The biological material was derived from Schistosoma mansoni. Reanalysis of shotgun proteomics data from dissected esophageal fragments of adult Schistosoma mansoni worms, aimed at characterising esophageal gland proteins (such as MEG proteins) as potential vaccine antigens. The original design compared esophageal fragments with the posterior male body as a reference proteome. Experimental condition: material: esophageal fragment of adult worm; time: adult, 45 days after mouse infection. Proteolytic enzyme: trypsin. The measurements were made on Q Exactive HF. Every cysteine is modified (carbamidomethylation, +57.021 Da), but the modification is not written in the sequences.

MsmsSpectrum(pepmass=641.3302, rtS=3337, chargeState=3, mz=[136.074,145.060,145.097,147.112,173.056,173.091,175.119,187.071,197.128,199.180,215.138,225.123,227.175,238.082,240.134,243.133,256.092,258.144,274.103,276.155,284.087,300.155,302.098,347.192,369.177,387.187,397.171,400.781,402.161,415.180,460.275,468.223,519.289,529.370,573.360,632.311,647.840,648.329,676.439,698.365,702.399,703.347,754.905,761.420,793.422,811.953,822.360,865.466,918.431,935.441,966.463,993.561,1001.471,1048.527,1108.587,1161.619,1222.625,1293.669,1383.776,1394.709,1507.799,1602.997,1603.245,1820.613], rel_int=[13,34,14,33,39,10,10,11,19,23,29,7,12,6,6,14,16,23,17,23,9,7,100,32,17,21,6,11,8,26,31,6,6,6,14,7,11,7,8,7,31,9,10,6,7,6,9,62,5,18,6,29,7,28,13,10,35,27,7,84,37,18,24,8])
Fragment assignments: {"y1": 147.11, "y2": 276.16, "y3": 347.19, "y4": 460.28, "y5": 573.36, "y6": 702.40, "y7": 865.47, "y8": 993.56, "y9": 1108.59, "y10": 1222.63, "y11": 1293.67, "y12": 1394.71, "y13": 1507.80, "b2": 173.06, "b3": 302.10, "b4": 415.18, "y2-H2O": 258.14, "b3-H2O": 284.09, "b4-H2O": 397.17, "a2": 145.06, "a3": 274.10, "a4": 387.19, "int. TA-CO": 145.10, "int. TA": 173.09, "int. GE": 187.07, "int. IT-H2O": 197.13, "int. LI-CO": 199.18, "int. IT": 215.14, "int. EL-H2O": 225.12, "int. LI": 227.18, "int. EL": 243.13, "int. GEL": 300.16, "int. TAND": 402.16, "immonium Y": 136.07}
Sequence: N(deam)GELITANDKYEILAEK (95%)
Mass error: +0.4 ppm
Matched intensity: 75%
Stretches of unproven order: N1-G2